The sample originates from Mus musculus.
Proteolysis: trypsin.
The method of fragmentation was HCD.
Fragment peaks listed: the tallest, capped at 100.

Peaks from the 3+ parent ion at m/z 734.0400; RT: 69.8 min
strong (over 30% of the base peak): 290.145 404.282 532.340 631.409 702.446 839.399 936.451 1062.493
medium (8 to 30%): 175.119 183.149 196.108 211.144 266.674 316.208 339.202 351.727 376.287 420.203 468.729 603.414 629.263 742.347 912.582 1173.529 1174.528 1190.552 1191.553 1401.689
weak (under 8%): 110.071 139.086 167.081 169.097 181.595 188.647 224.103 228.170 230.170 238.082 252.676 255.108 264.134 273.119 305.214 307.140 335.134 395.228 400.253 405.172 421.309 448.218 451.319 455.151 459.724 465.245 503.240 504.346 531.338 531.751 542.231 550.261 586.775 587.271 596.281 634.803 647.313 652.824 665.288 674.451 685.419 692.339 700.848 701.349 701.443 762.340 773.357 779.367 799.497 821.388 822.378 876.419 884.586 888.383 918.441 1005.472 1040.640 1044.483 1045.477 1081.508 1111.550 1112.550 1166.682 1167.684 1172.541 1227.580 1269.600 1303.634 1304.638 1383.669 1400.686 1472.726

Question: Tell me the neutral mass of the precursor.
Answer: By the relation M = (m/z − 1.00728) × 3, M is 2199.098 Da.

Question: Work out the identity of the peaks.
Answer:
immonium H	110.071
int(AP)	169.097
y1	175.119
int(PL-CO)	183.149
int(PL)	211.144
y2-NH3	273.119
y2	290.145
tag ion	305.214
int(PLQ)	339.202
a1	376.287
int(PPLS)	395.228
b1	404.282
y3	405.172
y7++	420.203
int(SHDD)	455.151
y8-H2O++	459.724
y8++	468.729
y9-H3PO4++	503.240
a2	504.346
y10-H3PO4++	531.751
b2	532.340
y4	542.231
int(PLSHD)	550.261
a3	603.414
y5	629.263
b3	631.409
int(PPLSHD)	647.313
int(PLSHDD)	665.288
a4	674.451
b4-NH3	685.419
y13-H3PO4++	700.848
y13-H3PO4++ M+1	701.349
b4	702.446
y6	742.347
b5	799.497
y7-H2O	821.388
y7-NH3	822.378
y7	839.399
a6	884.586
b6	912.582
y8-H2O	918.441
y8	936.451
y9-H3PO4	1005.472
b7	1040.640
y10-H3PO4	1062.493
b9-H3PO4	1166.682
b9-H3PO4 M+1	1167.684
y11-H3PO4	1190.552
y11-H3PO4 M+1	1191.553
y12-H3PO4	1303.634
y12-H3PO4 M+1	1304.638
y13-H3PO4	1400.686

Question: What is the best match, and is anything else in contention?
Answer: (+304.21)-VQVAPLQGS(+79.97)PPLSHDDR (prob. 99%)